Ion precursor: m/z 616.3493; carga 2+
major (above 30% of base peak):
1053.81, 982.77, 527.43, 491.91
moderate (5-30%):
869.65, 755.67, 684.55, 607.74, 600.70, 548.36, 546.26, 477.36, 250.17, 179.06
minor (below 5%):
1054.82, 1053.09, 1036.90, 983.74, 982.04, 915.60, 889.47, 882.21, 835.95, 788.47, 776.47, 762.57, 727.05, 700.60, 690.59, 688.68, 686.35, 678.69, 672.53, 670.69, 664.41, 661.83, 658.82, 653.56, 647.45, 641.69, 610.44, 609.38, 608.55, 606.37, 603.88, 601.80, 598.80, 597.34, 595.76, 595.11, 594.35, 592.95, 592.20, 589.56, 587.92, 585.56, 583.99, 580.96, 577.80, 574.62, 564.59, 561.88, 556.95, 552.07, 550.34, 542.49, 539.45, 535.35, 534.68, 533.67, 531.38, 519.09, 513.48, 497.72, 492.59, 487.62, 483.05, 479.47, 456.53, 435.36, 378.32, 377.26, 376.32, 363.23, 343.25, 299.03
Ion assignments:
y1 +C(+57.02)	179.06
y2 +A	250.17
y3 +L	363.23
y4 +N	477.36
y5 +A	548.36
y6 +V	647.45
y7 +E	776.47
b3 +(+229.16)-LIE	585.56
b4 +V	684.55
b5 +A	755.67
b6 +N	869.65
b7 +L	982.77
b8 +A	1053.81
parent-H2O++	607.74
b7 isotope	983.74
b8 isotope	1054.82
Suggested sequence: (+229.16)-LIEVANLAC(+57.02) (99%)
Modified residues: a TMT 6/10/11-plex tag on the N-terminus and carbamidomethylation on C9 | Molecular formula: C51[13C]4H95N12[15N]O16S | Error: -0.4 ppm | Explained intensity: 53% | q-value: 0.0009 | Protein: Catenin alpha-1 (Ctnna1, P26231) | Position in protein: 430-438 | Protein's organism: Mus musculus | Observed mass: 1230.684 Da | Order not shown by the fragments: L1-I2

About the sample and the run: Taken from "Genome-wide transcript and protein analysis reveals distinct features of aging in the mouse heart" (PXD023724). Biological source: Mus musculus. Experimental condition: strain: Diversity Outbred; material: heart; mixed in run: 10 mice of ages 6, 12 and 18 months, both sexes. Protein digestion was performed with trypsin. The mass spectrometer used was Orbitrap Fusion, with CID as the fragmentation method. Fragment masses are of low resolution, good to about 0.5 m/z.